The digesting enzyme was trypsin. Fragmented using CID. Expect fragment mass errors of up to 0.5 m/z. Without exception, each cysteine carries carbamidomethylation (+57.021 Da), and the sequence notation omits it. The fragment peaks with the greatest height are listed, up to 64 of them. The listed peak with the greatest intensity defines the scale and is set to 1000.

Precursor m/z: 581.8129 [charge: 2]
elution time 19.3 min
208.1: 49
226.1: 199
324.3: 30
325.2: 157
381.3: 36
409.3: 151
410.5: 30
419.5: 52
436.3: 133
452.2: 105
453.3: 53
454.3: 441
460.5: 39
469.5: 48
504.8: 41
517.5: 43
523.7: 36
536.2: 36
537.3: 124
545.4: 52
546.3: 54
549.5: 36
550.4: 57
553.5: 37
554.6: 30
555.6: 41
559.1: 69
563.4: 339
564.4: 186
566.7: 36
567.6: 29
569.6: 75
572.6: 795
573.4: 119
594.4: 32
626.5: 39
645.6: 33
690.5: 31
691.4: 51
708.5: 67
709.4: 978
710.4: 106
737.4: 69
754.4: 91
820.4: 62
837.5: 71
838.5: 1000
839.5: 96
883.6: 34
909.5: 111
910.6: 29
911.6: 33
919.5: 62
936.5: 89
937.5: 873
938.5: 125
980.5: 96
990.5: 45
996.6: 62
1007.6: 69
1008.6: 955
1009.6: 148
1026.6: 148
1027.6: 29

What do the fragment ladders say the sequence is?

With m/z 581.8129 and charge 2+, the precursor has a neutral mass of 1161.611 Da.

From a start of water plus a proton (19.018), the y ions read from the C-terminal end:
y ion 226.1: +207.1 = an open gap
y ion 325.2: +99.1 = V
y ion 454.3: +129.1 = E
y ion 754.4: +300.1 = possibly H + Y, or N + W
y ion 883.6: +129.2 = E
y ion 996.6: +113.0 = L/I
Difference between MH+ and the last y ion: 166.0 = an open gap

Stepping through the b ions from the N-terminus, beginning from a proton (1.007):
b ion 409.3: +408.3 = an open gap
b ion 537.3: +128.0 = K/Q
b ion 594.4: +57.1 = G
b ion 709.4: +115.0 = D
b ion 838.5: +129.1 = E
b ion 937.5: +99.0 = V
b ion 1008.6: +71.1 = A
Whole peptide (MH+, less water) minus the last b ion: 136.0 = an open gap

Reading, N- to C-terminus: [166.0]LE(K/Q)GDEVA[136.0] (unresolved stretches are given as masses). Read L as L or I.

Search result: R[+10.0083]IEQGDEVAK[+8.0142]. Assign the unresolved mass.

R[+10.0083] weighs 166.109, for the gap of 166.0.
K[+8.0142] weighs 136.109, for the gap of 136.0.
Whole peptide: calculated 1161.611 Da, measured 1161.611.

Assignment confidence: high
Peak labels: 838.5 is b7 | 709.4 is b6 | 1008.6 is b9 | 937.5 is b8 | 572.6 is prec-H2O 2+ | 454.3 is y4 | 226.1 is y2 | 325.2 is y3 | 409.3 is b3 | 1009.6 is b9 isotope | 436.3 is y4-H2O | 938.5 is b8 isotope | 537.3 is b4 | 909.5 is a8 | 710.4 is b6 isotope | 839.5 is b7 isotope | 980.5 is a9 | 754.4 is y7 | 737.4 is y7-NH3 | 919.5 is b8-H2O | 820.4 is b7-H2O | 996.6 is y9 | 691.4 is b6-H2O | 208.1 is y2-H2O | 990.5 is b9-H2O | 381.3 is a3 | 883.6 is y8 | 594.4 is b5